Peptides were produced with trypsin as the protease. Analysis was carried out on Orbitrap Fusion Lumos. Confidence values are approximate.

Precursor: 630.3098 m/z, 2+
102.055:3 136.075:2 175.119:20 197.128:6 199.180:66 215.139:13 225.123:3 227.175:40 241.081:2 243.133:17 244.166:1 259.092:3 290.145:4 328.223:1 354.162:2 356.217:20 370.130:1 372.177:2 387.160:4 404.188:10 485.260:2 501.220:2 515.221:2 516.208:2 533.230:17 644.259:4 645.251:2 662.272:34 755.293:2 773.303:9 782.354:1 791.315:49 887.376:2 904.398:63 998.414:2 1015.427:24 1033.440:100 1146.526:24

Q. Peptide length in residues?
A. The peptide has 10 residues.

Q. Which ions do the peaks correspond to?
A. 1033.44: y8; 199.18: a2; 904.40: y7; 791.32: y6; 227.18: b2; 662.27: y5; 1146.53: y9; 1015.43: y8-H2O; 356.22: b3; 175.12: y1; 243.13: internal LE; 533.23: y4; 215.14: internal LE-CO; 404.19: y3; 773.30: y6-H2O; 644.26: y5-H2O; 387.16: y3-NH3; 290.15: y2; 225.12: internal LE-H2O; 102.06: imm(E); 259.09: internal EE; 354.16: internal ELE-H2O; 645.25: y5-NH3; 241.08: internal EE-H2O; 372.18: internal ELE; 485.26: internal LELE; 515.22: y4-H2O; 887.38: y7-NH3; 516.21: y4-NH3; 501.22: internal ELEE; 328.22: a3

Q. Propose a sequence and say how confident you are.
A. ILELEEENDR
Estimated probability: 99%
Runners-up: none

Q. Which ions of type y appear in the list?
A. y1, y2, y3, y4, y5, y6, y7, y8 and y9.

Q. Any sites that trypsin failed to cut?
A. Missed cleavages: none.

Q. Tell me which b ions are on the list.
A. b2 and b3.

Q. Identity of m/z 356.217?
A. What appears at m/z 356.217 is b3, namely the first 3 residues (ILE), charge 1+.